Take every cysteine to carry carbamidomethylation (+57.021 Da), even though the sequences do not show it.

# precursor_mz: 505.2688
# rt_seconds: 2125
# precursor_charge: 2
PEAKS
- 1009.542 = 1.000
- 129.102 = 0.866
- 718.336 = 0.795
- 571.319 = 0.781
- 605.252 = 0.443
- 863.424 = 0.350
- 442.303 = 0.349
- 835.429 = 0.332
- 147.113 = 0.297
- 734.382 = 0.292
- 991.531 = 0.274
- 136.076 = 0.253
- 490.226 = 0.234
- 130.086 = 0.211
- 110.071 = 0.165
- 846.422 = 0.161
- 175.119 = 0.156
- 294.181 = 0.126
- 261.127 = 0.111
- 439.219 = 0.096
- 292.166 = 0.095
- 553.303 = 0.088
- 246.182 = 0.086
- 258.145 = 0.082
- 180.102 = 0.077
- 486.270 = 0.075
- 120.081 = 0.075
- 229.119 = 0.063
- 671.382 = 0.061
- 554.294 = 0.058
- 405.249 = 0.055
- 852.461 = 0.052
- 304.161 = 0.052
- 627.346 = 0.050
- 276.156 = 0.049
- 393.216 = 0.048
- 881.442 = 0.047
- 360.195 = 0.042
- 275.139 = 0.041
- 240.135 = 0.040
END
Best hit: RVISDYEK (prob. 70%)
Neutral mass: 1008.523 Da
Identified fragments:
- y1-H2O, 129.102
- b5, 571.319
- b7, 863.424
- a7, 835.429
- y1, 147.113
- b6, 734.382
- imm. Y, 136.076
- y1-NH3, 130.086
- y3, 439.219
- b5-H2O, 553.303
- y2-H2O, 258.145
- b5-NH3, 554.294
- y2, 276.156

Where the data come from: Digestion of the proteins employed trypsin. The instrument used was Orbitrap Exploris 480.